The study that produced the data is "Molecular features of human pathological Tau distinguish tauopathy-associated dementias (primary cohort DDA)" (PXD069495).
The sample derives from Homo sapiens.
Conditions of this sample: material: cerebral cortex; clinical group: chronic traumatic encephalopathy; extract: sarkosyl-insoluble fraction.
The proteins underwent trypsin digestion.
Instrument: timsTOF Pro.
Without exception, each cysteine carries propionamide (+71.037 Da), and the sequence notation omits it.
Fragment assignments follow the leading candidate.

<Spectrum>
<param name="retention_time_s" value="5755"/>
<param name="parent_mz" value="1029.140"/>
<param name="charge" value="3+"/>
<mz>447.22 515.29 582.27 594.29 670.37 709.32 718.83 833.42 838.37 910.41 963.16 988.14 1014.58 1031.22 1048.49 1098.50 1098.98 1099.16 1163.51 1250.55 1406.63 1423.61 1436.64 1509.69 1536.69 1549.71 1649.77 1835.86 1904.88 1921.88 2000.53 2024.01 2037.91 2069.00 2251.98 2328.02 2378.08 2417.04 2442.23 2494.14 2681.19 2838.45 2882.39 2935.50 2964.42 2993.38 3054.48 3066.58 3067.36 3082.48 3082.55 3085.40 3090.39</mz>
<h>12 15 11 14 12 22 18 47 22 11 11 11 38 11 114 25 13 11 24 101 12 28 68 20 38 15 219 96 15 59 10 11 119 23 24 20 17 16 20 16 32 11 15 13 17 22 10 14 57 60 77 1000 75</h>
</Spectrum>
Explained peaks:
| m/z | ion |
|---|---|
| 447.22 | y4 |
| 594.29 | y5 |
| 709.32 | y6 |
| 838.37 | y7 |
| 1048.49 | y9 |
| 1163.51 | y10 |
| 582.27 | y10 2+ |
| 1250.55 | y11 |
| 1436.64 | y12 |
| 718.83 | y12 2+ |
| 1549.71 | y13 |
| 1098.50 | y18 2+ |
| 2681.19 | y23 |
| 670.37 | b6 |
| 833.42 | b7 |
| 1423.61 | b12 |
| 1536.69 | b13 |
| 1649.77 | b14 |
| 1835.86 | b15 |
| 2037.91 | b17 |
| 1904.88 | b16-H2O |
| 3085.40 | precursor |
Leading candidate: FKEPPAYGPM(+15.99)CDILWSDPLEDFGNEK [confident, 99%]
PTMs: oxidation on M10
Formula: C140H201N31O44S2
Theoretical neutral mass: 3084.3885 Da
Explained intensity: 73%
Bond coverage: 14 of 25
Source protein: Protein phosphatase 3 catalytic subunit alpha (PPP3CA, Q08209)
Taxon: Homo sapiens